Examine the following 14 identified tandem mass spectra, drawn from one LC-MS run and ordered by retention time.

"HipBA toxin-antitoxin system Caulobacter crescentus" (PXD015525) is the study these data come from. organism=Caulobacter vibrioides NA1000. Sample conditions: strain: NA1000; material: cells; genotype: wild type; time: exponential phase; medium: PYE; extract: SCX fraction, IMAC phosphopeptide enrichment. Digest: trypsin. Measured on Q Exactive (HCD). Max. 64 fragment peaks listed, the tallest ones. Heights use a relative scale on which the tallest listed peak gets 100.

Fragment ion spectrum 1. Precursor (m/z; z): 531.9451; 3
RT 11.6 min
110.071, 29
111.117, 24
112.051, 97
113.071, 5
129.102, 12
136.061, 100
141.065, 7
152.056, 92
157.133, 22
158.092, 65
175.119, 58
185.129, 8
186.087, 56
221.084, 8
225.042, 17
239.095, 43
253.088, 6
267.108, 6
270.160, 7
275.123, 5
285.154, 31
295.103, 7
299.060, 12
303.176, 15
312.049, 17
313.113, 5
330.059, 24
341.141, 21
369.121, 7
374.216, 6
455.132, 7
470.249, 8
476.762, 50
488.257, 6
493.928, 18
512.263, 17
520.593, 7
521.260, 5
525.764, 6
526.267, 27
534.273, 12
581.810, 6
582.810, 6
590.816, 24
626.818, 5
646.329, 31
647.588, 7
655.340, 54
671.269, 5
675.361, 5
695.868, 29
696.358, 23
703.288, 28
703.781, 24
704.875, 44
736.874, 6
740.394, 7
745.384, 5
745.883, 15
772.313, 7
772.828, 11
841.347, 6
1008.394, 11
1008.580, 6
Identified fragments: 175.119 -> y1; 270.160 -> y4 2+; 476.762 -> y8 2+; 534.273 -> y9 2+; 590.816 -> y10 2+; 655.340 -> y11 2+; 704.875 -> y12 2+; 470.249 -> y12 3+; 740.394 -> y13 2+; 493.928 -> y13 3+; 186.087 -> b2; 285.154 -> b3; 525.764 -> y9-NH3 2+; 581.810 -> y10-H2O 2+; 646.329 -> y11-H2O 2+; 695.868 -> y12-H2O 2+; 696.358 -> y12-NH3 2+; 158.092 -> a2; 526.267 -> precursor-NH3 3+; 110.071 -> immonium H
Interpretation: NAVELDGAREAHRR
Estimated confidence: 0.99
Also possible: none in contention
Monoisotopic mass: 1592.8131 Da; Source protein: Xaa-pro aminopeptidase (CCNA_01593, A0A0H3C8H0); Protein's organism: Caulobacter vibrioides

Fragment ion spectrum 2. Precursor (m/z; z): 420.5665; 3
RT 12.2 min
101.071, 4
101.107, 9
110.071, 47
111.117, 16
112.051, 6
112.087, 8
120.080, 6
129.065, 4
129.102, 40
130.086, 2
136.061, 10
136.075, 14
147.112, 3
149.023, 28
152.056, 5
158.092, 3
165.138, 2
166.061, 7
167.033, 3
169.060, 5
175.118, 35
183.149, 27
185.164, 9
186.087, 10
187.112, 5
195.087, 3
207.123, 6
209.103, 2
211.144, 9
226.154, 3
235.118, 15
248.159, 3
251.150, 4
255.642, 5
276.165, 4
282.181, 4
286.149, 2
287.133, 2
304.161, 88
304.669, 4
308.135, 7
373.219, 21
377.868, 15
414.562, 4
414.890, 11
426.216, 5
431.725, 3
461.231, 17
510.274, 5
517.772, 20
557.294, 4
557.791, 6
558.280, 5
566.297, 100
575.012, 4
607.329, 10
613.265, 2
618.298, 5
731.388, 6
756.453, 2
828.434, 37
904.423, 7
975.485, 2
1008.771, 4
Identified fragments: 175.118 -> y1; 304.161 -> y2; 461.231 -> y7 2+; 517.772 -> y8 2+; 566.297 -> y9 2+; 377.868 -> y9 3+; 226.154 -> b2; 158.092 -> y1-NH3; 286.149 -> y2-H2O; 287.133 -> y2-NH3; 904.423 -> y7-NH3; 557.294 -> y9-H2O 2+; 101.107 -> a1; 414.562 -> precursor-H2O 3+; 414.890 -> precursor-NH3 3+; 183.149 -> PI-CO internal; 211.144 -> PI internal; 282.181 -> PIA internal; 101.071 -> immonium Q; 112.087 -> immonium R-NH3; 120.080 -> immonium F
Interpretation: KPIAFQRDER
Estimated confidence: 0.99
Also possible: none in contention
Monoisotopic mass: 1258.6782 Da; Source protein: Multicopper oxidase PcoA (CCNA_01015, A0A0H3C598); Protein's organism: Caulobacter vibrioides

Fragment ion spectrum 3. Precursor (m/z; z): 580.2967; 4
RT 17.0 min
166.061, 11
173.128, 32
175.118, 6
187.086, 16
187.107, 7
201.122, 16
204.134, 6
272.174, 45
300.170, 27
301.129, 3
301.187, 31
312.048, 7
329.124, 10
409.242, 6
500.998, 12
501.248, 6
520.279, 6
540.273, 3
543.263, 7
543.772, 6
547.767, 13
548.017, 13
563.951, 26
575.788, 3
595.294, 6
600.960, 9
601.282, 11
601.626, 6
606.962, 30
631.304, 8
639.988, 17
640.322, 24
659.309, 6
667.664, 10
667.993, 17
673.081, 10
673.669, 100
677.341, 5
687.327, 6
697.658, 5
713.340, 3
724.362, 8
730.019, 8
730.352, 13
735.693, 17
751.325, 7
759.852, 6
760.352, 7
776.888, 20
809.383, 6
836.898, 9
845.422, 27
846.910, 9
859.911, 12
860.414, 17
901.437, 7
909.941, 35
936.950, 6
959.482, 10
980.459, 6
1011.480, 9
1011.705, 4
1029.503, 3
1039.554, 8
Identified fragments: 204.134 -> y2; 301.187 -> y3; 1039.554 -> y9; 520.279 -> y9 2+; 776.888 -> y15 2+; 845.422 -> y16 2+; 563.951 -> y16 3+; 909.941 -> y17 2+; 606.962 -> y17 3+; 959.482 -> y18 2+; 639.988 -> y18 3+; 673.669 -> y19 3+; 735.693 -> y20 3+; 300.170 -> b2; 187.107 -> y2-NH3; 836.898 -> y16-NH3 2+; 901.437 -> y17-NH3 2+; 631.304 -> b12-H2O 2+; 809.383 -> b15-H2O 2+; 272.174 -> a2; 575.788 -> precursor-H2O 4+; 173.128 -> TV-CO internal; 201.122 -> TV internal; 640.322 -> y18 3+ isotope
Interpretation: LWTVEHGARGGDELNRPEPGK
Estimated confidence: 0.90
Also possible: none in contention
Monoisotopic mass: 2317.1563 Da; Source protein: Glucose / sorbosone dehydrogenase (CCNA_01575, A0A0H3C7S1); Protein's organism: Caulobacter vibrioides

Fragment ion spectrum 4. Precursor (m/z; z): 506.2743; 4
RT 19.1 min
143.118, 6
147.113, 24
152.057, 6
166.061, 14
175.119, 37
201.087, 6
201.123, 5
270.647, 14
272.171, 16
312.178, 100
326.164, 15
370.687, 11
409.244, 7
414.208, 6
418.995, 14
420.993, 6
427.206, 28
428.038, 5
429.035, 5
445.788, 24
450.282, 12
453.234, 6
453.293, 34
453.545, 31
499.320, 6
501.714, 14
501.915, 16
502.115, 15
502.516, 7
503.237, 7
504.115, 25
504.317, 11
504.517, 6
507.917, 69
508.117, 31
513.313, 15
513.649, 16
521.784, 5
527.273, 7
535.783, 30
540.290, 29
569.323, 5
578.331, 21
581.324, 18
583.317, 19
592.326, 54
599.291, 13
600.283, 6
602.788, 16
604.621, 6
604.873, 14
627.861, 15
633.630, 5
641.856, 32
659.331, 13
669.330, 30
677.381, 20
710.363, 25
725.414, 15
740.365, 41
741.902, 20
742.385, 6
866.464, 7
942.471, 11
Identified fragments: 175.119 -> y1; 312.178 -> y2; 427.206 -> y3; 540.290 -> y4; 270.647 -> y4 2+; 669.330 -> y5; 740.365 -> y6; 370.687 -> y6 2+; 535.783 -> b9 2+; 592.326 -> b10 2+; 641.856 -> b11 2+; 677.381 -> b12 2+; 741.902 -> b13 2+; 326.164 -> y5-H2O 2+; 527.273 -> b9-NH3 2+; 583.317 -> b10-H2O 2+; 201.087 -> EA internal; 201.123 -> SL internal; 414.208 -> QRE internal
Interpretation: KLQEAQRESLVAELDHR
Estimated confidence: 0.99
Also possible: none in contention
Monoisotopic mass: 2021.0654 Da; Source protein: histidine kinase (CCNA_03675, A0A0H3CCT3); Protein's organism: Caulobacter vibrioides

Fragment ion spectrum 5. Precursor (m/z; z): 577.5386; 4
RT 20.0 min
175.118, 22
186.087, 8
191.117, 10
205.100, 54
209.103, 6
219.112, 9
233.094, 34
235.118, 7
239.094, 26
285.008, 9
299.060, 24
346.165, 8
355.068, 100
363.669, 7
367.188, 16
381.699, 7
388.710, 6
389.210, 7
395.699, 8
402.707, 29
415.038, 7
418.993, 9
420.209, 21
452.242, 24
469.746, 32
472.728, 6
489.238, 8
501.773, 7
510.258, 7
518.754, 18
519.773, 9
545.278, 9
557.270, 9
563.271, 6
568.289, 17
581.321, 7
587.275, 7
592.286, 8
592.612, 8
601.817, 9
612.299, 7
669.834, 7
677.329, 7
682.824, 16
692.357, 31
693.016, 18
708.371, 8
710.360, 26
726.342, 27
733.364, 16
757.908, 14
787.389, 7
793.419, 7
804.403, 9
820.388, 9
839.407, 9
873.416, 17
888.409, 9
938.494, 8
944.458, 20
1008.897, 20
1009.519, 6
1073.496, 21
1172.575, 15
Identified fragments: 612.299 -> y6; 726.342 -> y7; 873.416 -> y8; 944.458 -> y9; 472.728 -> y9 2+; 1073.496 -> y10; 1172.575 -> y11; 692.357 -> y20 3+; 233.094 -> b2; 557.270 -> b6; 518.754 -> b10 2+; 346.165 -> b10 3+; 568.289 -> b11 2+; 839.407 -> b16-H2O 2+; 205.100 -> a2
Interpretation: TMLGGPRDHAVVEAFNAHAADK
Estimated confidence: 0.90
Also possible: none in contention
Monoisotopic mass: 2306.1226 Da; Source protein: S-adenosylmethionine-dependent methyltransferase (CCNA_00065, A0A0H3C5V4); Protein's organism: Caulobacter vibrioides

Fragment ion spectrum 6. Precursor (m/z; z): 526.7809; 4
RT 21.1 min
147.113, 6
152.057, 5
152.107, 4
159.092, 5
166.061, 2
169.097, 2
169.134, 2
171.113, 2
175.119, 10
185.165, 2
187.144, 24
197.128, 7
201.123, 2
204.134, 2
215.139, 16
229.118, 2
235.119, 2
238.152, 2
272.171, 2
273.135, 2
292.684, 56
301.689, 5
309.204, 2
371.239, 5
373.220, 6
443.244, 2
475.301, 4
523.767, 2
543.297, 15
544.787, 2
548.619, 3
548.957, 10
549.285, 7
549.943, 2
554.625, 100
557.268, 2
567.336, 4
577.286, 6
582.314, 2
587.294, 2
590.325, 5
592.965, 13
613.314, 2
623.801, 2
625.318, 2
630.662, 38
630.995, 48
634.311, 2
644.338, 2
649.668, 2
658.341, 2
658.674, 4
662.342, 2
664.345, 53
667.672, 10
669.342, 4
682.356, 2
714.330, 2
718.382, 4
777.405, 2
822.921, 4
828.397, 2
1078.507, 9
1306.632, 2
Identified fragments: 175.119 -> y1; 371.239 -> y3; 292.684 -> y5 2+; 543.297 -> y9 2+; 669.342 -> y11 2+; 554.625 -> y14 3+; 592.965 -> y15 3+; 630.662 -> y16 3+; 664.345 -> y17 3+; 215.139 -> b2; 443.244 -> b4; 567.336 -> y5-NH3; 682.356 -> y6-NH3; 822.921 -> y14-NH3 2+; 197.128 -> b2-H2O; 187.144 -> a2; 169.097 -> PA internal; 201.123 -> SL internal; 229.118 -> LD internal; 577.286 -> PARHD internal; 159.092 -> immonium W; 630.995 -> y16 3+ isotope
Interpretation: LTLDPARHDSLWDGRPVR
Estimated confidence: 0.99
Also possible: none in contention
Monoisotopic mass: 2103.0974 Da; Source protein: Two-component response regulator chvI (chvI, A0A0H3C437); Protein's organism: Caulobacter vibrioides

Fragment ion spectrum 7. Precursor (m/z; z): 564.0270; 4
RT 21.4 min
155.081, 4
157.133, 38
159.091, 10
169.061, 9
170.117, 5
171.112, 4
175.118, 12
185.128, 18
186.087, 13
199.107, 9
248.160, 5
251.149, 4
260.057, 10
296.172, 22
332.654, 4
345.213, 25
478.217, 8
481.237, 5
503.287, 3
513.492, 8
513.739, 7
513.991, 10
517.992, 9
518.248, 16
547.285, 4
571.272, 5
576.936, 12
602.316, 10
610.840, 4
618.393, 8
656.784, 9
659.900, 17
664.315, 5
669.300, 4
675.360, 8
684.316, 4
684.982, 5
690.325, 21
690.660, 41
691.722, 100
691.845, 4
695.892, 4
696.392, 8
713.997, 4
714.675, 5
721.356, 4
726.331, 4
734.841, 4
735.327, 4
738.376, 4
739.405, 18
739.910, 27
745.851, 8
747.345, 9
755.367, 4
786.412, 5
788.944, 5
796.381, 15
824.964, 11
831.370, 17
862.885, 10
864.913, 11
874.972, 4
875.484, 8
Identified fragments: 248.160 -> y2; 345.213 -> y3; 602.316 -> y6; 664.315 -> y12 2+; 745.851 -> y13 2+; 796.381 -> y14 2+; 864.913 -> y15 2+; 576.936 -> y15 3+; 690.325 -> y18 3+; 517.992 -> y18 4+; 713.997 -> y19 3+; 185.128 -> b2; 691.845 -> b11 2+; 157.133 -> a2; 478.217 -> PGWH internal; 159.091 -> immonium W; 518.248 -> y18 4+ isotope; 690.660 -> y18 3+ isotope
Interpretation: IAPGWHTYWRNPGDAGEPTK
Estimated confidence: 0.99
Also possible: none in contention
Monoisotopic mass: 2252.0763 Da; Source protein: Thiol:disulfide interchange protein DsbD (CCNA_00217, A0A0H3C693); Protein's organism: Caulobacter vibrioides

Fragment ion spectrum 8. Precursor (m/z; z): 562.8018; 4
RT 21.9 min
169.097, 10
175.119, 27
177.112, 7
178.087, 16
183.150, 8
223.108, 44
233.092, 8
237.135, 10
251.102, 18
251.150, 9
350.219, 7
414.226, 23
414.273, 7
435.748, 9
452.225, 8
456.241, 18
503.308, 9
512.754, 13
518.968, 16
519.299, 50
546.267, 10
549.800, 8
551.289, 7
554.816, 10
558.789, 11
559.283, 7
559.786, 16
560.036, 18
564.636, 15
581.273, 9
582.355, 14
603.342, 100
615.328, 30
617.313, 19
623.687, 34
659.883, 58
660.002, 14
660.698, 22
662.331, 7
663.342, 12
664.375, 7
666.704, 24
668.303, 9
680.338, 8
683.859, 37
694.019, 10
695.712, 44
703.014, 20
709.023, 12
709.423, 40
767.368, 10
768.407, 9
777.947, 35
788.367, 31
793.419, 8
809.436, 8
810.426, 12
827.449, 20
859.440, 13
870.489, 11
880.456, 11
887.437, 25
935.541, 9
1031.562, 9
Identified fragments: 175.119 -> y1; 827.449 -> y7; 414.226 -> y7 2+; 519.299 -> y9 2+; 554.816 -> y10 2+; 603.342 -> y11 2+; 659.883 -> y12 2+; 709.423 -> y13 2+; 777.947 -> y14 2+; 518.968 -> y14 3+; 623.687 -> y18 3+; 666.704 -> y19 3+; 695.712 -> y20 3+; 251.102 -> b2; 809.436 -> y7-H2O; 810.426 -> y7-NH3; 233.092 -> b2-H2O; 223.108 -> a2; 169.097 -> PA internal; 237.135 -> HV internal; 251.150 -> IH internal; 350.219 -> IHV internal
Interpretation: YSEGGSIHVLPAPIPNAVRDR
Estimated confidence: 0.99
Also possible: none in contention
Monoisotopic mass: 2247.1760 Da; Source protein: D-alanine--D-alanine ligase (ddl, Q9A5A9); Protein's organism: Caulobacter vibrioides

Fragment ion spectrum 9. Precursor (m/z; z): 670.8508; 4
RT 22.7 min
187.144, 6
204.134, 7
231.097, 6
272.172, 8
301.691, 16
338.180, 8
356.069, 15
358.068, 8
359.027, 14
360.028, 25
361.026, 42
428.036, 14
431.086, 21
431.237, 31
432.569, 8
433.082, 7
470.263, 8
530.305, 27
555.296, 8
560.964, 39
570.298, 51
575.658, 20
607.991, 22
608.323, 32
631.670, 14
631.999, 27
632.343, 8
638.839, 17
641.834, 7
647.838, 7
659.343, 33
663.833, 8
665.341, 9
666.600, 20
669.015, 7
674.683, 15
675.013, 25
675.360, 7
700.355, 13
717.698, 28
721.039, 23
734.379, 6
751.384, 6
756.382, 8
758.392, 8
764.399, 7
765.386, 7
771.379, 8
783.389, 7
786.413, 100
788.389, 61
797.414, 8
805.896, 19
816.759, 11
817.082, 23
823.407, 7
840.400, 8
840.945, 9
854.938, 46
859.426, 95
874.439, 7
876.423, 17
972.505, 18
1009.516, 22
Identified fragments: 431.237 -> y4; 530.305 -> y5; 659.343 -> y6; 788.389 -> y7; 859.426 -> y8; 972.505 -> y9; 555.296 -> y10 2+; 231.097 -> b2; 786.413 -> b14 2+; 854.938 -> b15 2+; 570.298 -> b15 3+; 607.991 -> b16 3+; 631.670 -> b17 3+; 674.683 -> b18 3+; 717.698 -> b19 3+; 817.082 -> b22 3+; 666.600 -> precursor-NH3 4+; 608.323 -> b16 3+ isotope; 631.999 -> b17 3+ isotope; 675.013 -> b18 3+ isotope
Interpretation: ETRLPIYTPRESAGHLAEEVAQGR
Estimated confidence: 0.90
Also possible: none in contention
Monoisotopic mass: 2679.3729 Da; Source protein: LasT-family rRNA methylase (CCNA_02605, A0A0H3CB27); Protein's organism: Caulobacter vibrioides

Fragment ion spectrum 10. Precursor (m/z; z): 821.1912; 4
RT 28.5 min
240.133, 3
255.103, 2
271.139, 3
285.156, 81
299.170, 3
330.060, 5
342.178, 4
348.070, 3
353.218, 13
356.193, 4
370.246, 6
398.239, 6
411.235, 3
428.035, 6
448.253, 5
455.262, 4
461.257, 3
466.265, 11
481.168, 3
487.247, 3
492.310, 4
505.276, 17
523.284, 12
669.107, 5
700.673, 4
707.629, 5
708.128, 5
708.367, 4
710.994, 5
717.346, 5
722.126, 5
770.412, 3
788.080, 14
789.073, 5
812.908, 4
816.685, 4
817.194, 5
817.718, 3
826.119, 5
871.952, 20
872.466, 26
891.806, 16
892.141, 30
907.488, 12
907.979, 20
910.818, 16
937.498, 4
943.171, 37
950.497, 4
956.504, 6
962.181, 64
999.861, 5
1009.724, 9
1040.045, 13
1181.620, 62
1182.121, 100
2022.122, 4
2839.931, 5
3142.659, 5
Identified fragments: 492.310 -> y9 2+; 871.952 -> y16 2+; 907.488 -> y17 2+; 1040.045 -> y19 2+; 1181.620 -> y22 2+; 788.080 -> y22 3+; 891.806 -> y25 3+; 910.818 -> y26 3+; 943.171 -> y27 3+; 962.181 -> y28 3+; 999.861 -> y29 3+; 285.156 -> b3; 398.239 -> b4; 455.262 -> b5; 770.412 -> b16 2+; 370.246 -> a4; 816.685 -> precursor-H2O 4+; 299.170 -> NAI internal; 356.193 -> NAIG internal; 466.265 -> PGPTL internal; 892.141 -> y25 3+ isotope; 1182.121 -> y22 2+ isotope
Interpretation: VNAIGPGPTLPSVHQAPGEFEAEAAGVLLQRR
Estimated confidence: 0.90
Also possible: none in contention
Monoisotopic mass: 3280.7317 Da; Source protein: SDR pteridine reductase (CCNA_00422, A0A0H3C5D6); Protein's organism: Caulobacter vibrioides

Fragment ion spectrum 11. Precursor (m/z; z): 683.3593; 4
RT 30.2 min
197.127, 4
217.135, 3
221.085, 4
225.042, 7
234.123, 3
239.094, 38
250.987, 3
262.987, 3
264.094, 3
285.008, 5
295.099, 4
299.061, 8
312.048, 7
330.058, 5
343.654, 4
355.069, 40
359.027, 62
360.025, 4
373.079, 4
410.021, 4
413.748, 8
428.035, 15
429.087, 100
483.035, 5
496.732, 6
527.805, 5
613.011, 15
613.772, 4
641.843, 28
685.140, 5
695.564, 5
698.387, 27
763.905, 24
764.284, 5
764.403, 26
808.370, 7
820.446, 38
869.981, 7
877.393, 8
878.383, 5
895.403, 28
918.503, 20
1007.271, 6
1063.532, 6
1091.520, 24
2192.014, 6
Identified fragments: 413.748 -> y7 2+; 527.805 -> y9 2+; 641.843 -> y11 2+; 698.387 -> y12 2+; 763.905 -> y13 2+; 820.446 -> y14 2+; 869.981 -> y15 2+; 918.503 -> y16 2+; 808.370 -> b6; 895.403 -> b7; 496.732 -> b8 2+; 1091.520 -> b9; 877.393 -> b7-H2O; 878.383 -> b7-NH3; 234.123 -> a2; 1063.532 -> a9; 764.403 -> y13 2+ isotope
Interpretation: NFRFNESPVIMLNNIDELGRPVR
Estimated confidence: 0.90
Also possible: none in contention
Monoisotopic mass: 2729.4072 Da; Source protein: TldD/PmbA family protein (CCNA_02915, A0A0H3CB00); Protein's organism: Caulobacter vibrioides

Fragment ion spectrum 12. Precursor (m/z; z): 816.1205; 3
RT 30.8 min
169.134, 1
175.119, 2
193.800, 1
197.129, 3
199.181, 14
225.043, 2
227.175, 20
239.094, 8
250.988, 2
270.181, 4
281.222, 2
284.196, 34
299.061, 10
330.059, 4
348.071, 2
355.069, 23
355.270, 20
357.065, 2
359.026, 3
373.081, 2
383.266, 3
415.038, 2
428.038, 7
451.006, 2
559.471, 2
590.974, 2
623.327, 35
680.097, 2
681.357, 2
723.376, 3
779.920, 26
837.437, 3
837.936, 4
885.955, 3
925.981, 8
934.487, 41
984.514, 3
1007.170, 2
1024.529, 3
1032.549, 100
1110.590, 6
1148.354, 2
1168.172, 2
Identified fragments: 175.119 -> y1; 723.376 -> y13 2+; 779.920 -> y14 2+; 837.437 -> y15 2+; 885.955 -> y16 2+; 934.487 -> y17 2+; 1032.549 -> y19 2+; 1110.590 -> y21 2+; 227.175 -> b2; 284.196 -> b3; 383.266 -> b4; 925.981 -> y17-NH3 2+; 199.181 -> a2; 355.270 -> a4; 169.134 -> VP-CO internal; 197.129 -> VP internal; 270.181 -> LGV internal; 837.936 -> y15 2+ isotope
Interpretation: LLGVPVPPDLPFNELGTSPATRR
Estimated confidence: 0.90
Also possible: none in contention
Monoisotopic mass: 2445.3380 Da; Source protein: Nucleoside-diphosphate-sugar epimerase (CCNA_01108, A0A0H3C7B7); Protein's organism: Caulobacter vibrioides

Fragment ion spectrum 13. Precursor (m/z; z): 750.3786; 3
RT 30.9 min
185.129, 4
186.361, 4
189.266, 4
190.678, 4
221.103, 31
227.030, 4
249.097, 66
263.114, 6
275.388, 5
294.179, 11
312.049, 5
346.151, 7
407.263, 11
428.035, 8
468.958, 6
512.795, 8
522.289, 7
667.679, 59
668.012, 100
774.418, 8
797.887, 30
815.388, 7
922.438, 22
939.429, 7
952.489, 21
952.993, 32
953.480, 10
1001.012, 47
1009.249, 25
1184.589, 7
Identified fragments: 294.179 -> y2; 407.263 -> y3; 522.289 -> y4; 952.489 -> y16 2+; 1001.012 -> y17 2+; 667.679 -> y17 3+; 249.097 -> b2; 346.151 -> b3; 221.103 -> a2; 668.012 -> y17 3+ isotope; 952.993 -> y16 2+ isotope
Interpretation: [-17.0265]-QHPPMEGWIQRDVAVDLFK
Estimated confidence: 0.90
Also possible: none in contention
Monoisotopic mass: 2248.1099 Da; Source protein: M28-family zinc peptidase (CCNA_03205, A0A0H3CE84); Protein's organism: Caulobacter vibrioides

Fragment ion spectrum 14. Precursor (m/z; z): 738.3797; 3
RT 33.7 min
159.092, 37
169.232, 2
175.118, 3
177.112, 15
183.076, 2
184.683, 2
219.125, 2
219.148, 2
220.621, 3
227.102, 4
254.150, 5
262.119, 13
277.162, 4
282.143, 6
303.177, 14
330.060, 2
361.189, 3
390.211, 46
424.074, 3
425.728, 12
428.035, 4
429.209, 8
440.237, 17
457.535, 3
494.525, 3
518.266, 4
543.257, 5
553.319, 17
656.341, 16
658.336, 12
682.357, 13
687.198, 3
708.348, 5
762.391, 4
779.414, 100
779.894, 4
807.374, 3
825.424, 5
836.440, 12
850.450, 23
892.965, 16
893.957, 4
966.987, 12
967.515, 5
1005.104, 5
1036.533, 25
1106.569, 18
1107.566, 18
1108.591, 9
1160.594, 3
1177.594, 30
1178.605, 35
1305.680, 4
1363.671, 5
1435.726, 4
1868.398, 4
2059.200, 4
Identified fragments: 175.118 -> y1; 303.177 -> y3; 440.237 -> y4; 220.621 -> y4 2+; 553.319 -> y5; 277.162 -> y5 2+; 682.357 -> y6; 779.414 -> y7; 390.211 -> y7 2+; 850.450 -> y8; 425.728 -> y8 2+; 1036.533 -> y9; 1107.566 -> y10; 1178.605 -> y11; 658.336 -> y12 2+; 892.965 -> y16 2+; 183.076 -> b2; 282.143 -> b3; 429.209 -> b4; 543.257 -> b5; 656.341 -> b6; 518.266 -> b9 2+; 1106.569 -> b10; 1177.594 -> b11; 1363.671 -> b12; 762.391 -> y7-NH3; 254.150 -> a3; 227.102 -> PE internal; 262.119 -> FN internal; 361.189 -> VFN internal; 159.092 -> immonium W
Interpretation: [-17.0265]-QAVFNILEHAAWAPELHGAR
Estimated confidence: 0.99
Also possible: none in contention
Monoisotopic mass: 2212.1178 Da; Source protein: Methyltransferase (CCNA_00227, A0A0H3C429); Protein's organism: Caulobacter vibrioides